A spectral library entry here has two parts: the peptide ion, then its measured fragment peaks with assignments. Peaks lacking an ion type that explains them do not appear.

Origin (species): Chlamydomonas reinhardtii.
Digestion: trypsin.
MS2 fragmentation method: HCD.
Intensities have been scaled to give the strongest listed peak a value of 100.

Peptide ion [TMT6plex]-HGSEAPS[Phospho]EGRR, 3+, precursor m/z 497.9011
1. x:110.071 relInt:16 annotation:immonium H
2. x:112.086 relInt:30 annotation:immonium R-NH3
3. x:175.118 relInt:100 annotation:y1
4. x:184.117 relInt:17 annotation:b1²⁺
5. x:194.624 relInt:11 annotation:y3²⁺
6. x:212.628 relInt:12 annotation:b2²⁺
7. x:230.170 relInt:53 annotation:intact tag
8. x:247.139 relInt:17 annotation:b3-H2O²⁺
9. x:256.144 relInt:41 annotation:b3²⁺
10. x:259.144 relInt:12 annotation:y4²⁺
11. x:293.655 relInt:9 annotation:y5-H3PO4²⁺
12. x:311.659 relInt:17 annotation:b4-H2O²⁺
13. x:320.664 relInt:14 annotation:b4²⁺
14. x:367.228 relInt:13 annotation:b1
15. x:377.699 relInt:29 annotation:y7-H3PO4²⁺
16. x:388.238 relInt:11 annotation:y3
17. x:465.240 relInt:45 annotation:parent-H3PO4³⁺
18. x:483.285 relInt:8 annotation:a3
19. x:511.281 relInt:36 annotation:b3
20. x:612.327 relInt:14 annotation:a4
21. x:640.324 relInt:66 annotation:b4
22. x:683.357 relInt:15 annotation:y6-H3PO4
23. x:711.359 relInt:11 annotation:b5
Conf.: almost certain, 99%